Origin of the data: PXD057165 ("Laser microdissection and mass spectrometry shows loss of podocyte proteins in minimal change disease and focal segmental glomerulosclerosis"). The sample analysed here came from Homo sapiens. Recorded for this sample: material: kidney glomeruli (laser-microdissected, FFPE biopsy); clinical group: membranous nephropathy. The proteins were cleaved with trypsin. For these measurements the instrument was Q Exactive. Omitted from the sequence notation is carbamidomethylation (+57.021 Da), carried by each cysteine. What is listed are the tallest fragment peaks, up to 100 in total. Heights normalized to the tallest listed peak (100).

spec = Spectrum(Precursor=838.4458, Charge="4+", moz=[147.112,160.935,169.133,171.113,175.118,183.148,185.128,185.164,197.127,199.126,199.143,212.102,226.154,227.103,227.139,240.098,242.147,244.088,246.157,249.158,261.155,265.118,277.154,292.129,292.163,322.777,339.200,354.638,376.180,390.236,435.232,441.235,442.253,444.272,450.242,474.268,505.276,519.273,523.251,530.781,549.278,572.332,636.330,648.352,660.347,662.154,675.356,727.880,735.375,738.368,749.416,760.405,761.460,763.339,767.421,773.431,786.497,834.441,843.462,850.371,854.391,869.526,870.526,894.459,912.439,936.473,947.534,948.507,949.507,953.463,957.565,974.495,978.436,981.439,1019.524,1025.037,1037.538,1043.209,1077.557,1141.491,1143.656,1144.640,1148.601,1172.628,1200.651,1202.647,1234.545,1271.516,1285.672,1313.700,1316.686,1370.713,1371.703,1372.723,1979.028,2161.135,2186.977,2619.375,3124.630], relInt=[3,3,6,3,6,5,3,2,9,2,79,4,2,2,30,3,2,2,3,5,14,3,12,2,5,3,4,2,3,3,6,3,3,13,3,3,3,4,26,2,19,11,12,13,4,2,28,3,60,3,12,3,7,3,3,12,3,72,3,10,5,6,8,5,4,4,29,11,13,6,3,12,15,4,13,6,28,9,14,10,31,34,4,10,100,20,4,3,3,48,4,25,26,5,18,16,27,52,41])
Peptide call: (+26)-SIVDYKPNLDLLEQQHQLIQEALIFDNK
Confidence: about even
Other possibilities: none
Observed mass: 3349.754 Da
Fragment ions: {"y1": 147.112, "a2": 199.143, "b2": 227.139, "y2": 261.155, "y3": 376.180, "b4": 441.235, "y4": 523.251, "y5": 636.330, "y6": 749.416, "y8": 949.507, "y17-H2O++": 1025.037, "y9": 1077.557, "y10-H2O": 1172.628, "b18": 2161.135, "y22": 2619.375, "y26": 3124.630}